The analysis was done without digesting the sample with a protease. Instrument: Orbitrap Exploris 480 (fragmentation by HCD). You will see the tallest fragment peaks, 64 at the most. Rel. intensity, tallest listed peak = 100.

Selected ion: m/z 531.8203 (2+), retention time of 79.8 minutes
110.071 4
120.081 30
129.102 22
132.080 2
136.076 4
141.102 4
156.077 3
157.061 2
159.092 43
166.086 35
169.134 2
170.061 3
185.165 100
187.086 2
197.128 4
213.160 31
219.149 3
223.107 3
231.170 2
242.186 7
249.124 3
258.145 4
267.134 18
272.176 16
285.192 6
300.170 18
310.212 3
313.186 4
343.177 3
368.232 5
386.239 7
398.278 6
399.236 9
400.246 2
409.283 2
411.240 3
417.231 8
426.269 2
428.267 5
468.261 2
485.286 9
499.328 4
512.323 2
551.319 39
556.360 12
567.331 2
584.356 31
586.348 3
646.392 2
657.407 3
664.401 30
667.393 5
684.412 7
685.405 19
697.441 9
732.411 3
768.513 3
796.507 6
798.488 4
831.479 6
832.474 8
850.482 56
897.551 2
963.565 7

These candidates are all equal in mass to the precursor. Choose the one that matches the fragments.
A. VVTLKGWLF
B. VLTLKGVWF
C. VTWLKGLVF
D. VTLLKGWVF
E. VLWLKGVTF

Answer E: VLWLKGVTF. Matched b and y ions: 3 for A, 5 for B, 5 for C, 4 for D and 12 for E.

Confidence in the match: very high, 99%
Fragment ions: 120.08 Imm-F; 159.09 Imm-W; 166.09 y1; 185.17 a2; 213.16 b2; 242.19 int(LK); 249.12 y2-H2O; 258.15 int(GVT); 267.13 y2; 272.18 int(LW-CO); 285.19 int(KGV); 300.17 int(LW); 386.24 int(KGVT); 398.28 int(LKGV); 399.24 b3; 417.23 y7-NH3++; 428.27 int(WLK); 485.29 int(WLKG); 512.32 b4; 551.32 y5; 646.39 y6-H2O; 664.40 y6; 697.44 b6; 768.51 a7; 796.51 b7; 832.47 y7-H2O; 850.48 y7; 897.55 b8; 963.57 y8